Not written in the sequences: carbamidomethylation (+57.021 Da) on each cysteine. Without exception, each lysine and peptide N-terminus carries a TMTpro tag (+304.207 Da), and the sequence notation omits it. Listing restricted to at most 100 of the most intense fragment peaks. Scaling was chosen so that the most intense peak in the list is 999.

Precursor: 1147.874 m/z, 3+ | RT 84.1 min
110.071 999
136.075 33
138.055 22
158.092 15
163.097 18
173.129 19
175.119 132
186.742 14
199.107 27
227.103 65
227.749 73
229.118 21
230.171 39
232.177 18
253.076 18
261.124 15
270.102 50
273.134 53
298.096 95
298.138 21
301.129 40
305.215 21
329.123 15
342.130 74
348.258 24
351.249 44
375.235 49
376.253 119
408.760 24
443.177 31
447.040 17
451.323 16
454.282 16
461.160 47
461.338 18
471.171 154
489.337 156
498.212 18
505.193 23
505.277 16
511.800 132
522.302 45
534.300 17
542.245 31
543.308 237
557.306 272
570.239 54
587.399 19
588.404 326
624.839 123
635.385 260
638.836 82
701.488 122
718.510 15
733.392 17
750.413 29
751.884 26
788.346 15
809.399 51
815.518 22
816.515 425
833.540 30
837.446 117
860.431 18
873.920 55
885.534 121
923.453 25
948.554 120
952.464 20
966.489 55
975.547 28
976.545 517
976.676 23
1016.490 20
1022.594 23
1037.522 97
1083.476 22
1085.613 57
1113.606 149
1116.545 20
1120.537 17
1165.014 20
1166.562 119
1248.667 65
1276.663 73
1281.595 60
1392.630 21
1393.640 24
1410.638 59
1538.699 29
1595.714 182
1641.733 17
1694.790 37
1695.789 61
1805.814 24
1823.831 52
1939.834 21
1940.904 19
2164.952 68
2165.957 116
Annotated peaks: 110.071 H immonium | 136.075 Y immonium | 158.092 y1-NH3 | 175.119 y1 | 199.107 internal PE-CO | 227.103 internal PE | 229.118 internal LD | 261.124 internal YP | 270.102 internal CH-CO | 273.134 internal HY-CO | 298.096 internal CH | 301.129 internal HY | 305.215 intact tag | 342.130 internal PED | 348.258 a1 | 375.235 y3 | 376.253 b1 | 461.160 internal CHY | 461.338 a2 | 471.171 internal PEDE | 489.337 b2 | 505.193 internal YPED | 505.277 y4-NH3 | 522.302 y4 | 557.306 b7++ | 570.239 internal PEDEV | 588.404 b3 | 635.385 y5 | 638.836 b8++ | 701.488 b4 | 733.392 y6-NH3 | 750.413 y6 | 751.884 b10++ | 809.399 b11++ | 816.515 b5 | 837.446 y7 | 873.920 b12++ | 923.453 b13++ | 948.554 a6 | 966.489 y8 | 976.545 b6 | 1037.522 y9 | 1085.613 a7 | 1113.606 b7 | 1166.562 y10 | 1248.667 a8 | 1276.663 b8 | 1281.595 y11 | 1392.630 y12-H2O | 1393.640 y12-H2O iso1 | 1410.638 y12 | 1538.699 y13 | 1595.714 y14 | 1694.790 y15 | 1695.789 y15 iso1 | 1805.814 y16-H2O | 1823.831 y16 | 2164.952 y19 | 2165.957 y19 iso1
Proposed sequence: ALVLDCHYPEDEVGQEDEAESDIFSIR via the M+1 peak
Reliability: 90%
Mods: only the fixed ones; Molecular formula: C142[13C]7H227N35[15N]2O54S; Share of listed intensity explained: 81%; Cleavages seen: 24 of 26; Protein match: Complement component 1 Q subcomponent-binding protein, mitochondrial (C1QBP, Q07021); Protein positions: 181-207; Taxon: Homo sapiens; Measured neutral mass: 3440.600 Da (M+1 peak); Order taken from the database: P9-E10, S25-I26

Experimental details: Sample species: Homo sapiens. Experimental condition: material: cells. The protease here was trypsin. Tandem mass spectra were obtained by HCD.